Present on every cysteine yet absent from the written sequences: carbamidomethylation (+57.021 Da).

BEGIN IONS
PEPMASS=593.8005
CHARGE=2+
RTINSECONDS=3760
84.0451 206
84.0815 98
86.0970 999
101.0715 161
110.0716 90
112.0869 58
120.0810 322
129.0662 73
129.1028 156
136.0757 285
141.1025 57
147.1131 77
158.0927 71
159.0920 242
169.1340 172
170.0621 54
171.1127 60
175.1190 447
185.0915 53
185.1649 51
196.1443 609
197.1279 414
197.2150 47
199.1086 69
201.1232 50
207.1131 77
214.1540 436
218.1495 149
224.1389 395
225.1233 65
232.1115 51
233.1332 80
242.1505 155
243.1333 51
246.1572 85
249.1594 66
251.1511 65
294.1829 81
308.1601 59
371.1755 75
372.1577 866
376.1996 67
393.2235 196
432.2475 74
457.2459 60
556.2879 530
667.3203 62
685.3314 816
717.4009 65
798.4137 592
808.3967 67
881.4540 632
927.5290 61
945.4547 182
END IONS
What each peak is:
* 84.0451 = immonium E-H2O
* 86.0970 = immonium L/I
* 101.0715 = a1
* 112.0869 = immonium R-NH3
* 120.0810 = immonium F
* 136.0757 = immonium Y
* 158.0927 = y1-NH3
* 175.1190 = y1
* 214.1540 = a2
* 224.1389 = b2-H2O
* 225.1233 = b2-NH3
* 242.1505 = b2
* 243.1333 = int. IE
* 246.1572 = y2
* 371.1755 = b3-H2O
* 372.1577 = b3-NH3
* 376.1996 = y3-NH3
* 393.2235 = y3
* 556.2879 = y4
* 667.3203 = y5-H2O
* 685.3314 = y5
* 798.4137 = y6
* 881.4540 = y7-CH4SO
* 945.4547 = y7
Call: QLM(ox)IEYFAR - 0.99
PTMs: oxidation on M3
Molecular formula: C54H83N13O15S
Theoretical neutral mass: 1185.5852 Da
Precursor error: +1.0 ppm
Matched intensity: 70%
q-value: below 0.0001
From protein: DNA polymerase I (polA, A0A4Y4B5C0)
Residues: 734-742
Measured neutral mass: 1185.586 Da
Residues whose order the peaks leave open: Q1-L2

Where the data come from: This sample is of Microbacterium sp. origin. Conditions of this sample: strain: HG3. Digestion: trypsin. The mass spectrometer was Q Exactive HF.